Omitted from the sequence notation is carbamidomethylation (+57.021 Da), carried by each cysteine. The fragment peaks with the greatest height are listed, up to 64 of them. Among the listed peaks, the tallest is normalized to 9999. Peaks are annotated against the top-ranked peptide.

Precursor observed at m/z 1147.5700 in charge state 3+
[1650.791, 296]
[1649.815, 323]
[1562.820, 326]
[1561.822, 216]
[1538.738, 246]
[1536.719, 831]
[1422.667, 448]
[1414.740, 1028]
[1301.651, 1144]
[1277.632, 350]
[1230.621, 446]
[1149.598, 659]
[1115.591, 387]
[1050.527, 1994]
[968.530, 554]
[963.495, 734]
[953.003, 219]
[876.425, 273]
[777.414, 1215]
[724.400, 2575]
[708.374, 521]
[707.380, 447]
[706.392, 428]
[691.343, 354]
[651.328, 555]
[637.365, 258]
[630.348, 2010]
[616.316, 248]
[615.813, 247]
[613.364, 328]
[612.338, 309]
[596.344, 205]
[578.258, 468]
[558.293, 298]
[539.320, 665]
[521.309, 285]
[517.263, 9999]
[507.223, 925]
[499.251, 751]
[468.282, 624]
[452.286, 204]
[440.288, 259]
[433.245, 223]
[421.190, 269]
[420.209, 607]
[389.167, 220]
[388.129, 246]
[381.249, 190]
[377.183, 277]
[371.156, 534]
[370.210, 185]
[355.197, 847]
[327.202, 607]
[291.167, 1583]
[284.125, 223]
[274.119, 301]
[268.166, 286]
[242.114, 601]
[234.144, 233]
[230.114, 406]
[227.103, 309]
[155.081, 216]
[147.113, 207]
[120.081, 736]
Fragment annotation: 120.08: Imm-F, 147.11: y1, 155.08: internal-PG, 227.10: internal-PE, 230.11: internal-TQ, 234.14: y2, 242.11: b3, 274.12: internal-SW, 284.13: internal-PEG, 291.17: y3, 370.21: internal-LAGQ, 371.16: internal-PEGS, 377.18: internal-FTQ, 420.21: y4, 421.19: internal-SWF, 433.25: internal-AIFT, 499.25: y5-H2O, 507.22: internal-PFFD, 517.26: y5, 578.26: internal-PFFDA, 612.34: y6-H2O, 630.35: y6, 691.34: internal-PFFDAI, 777.41: y7, 963.50: y8, 1050.53: y9, 1149.60: y10
Peptide candidates:
#1 SPGVLAGQPFFDAIFTQLNCQVSWFLPEGSK | 90%
Formula: C160H234N38O45S
Share of listed intensity explained: 60%
Bond coverage: 11 of 30
Protein: Nicotinate-nucleotide pyrophosphorylase [carboxylating] (QPRT, Q15274)
Position in protein: 50-80
Taxon: Homo sapiens
Observed mass: 3439.688 Da
Order not fixed by the main ion series: S1-G3, V4-Q21

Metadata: The sample under study is from Homo sapiens. Proteins were proteolysed with trypsin. Fragmentation type: HCD.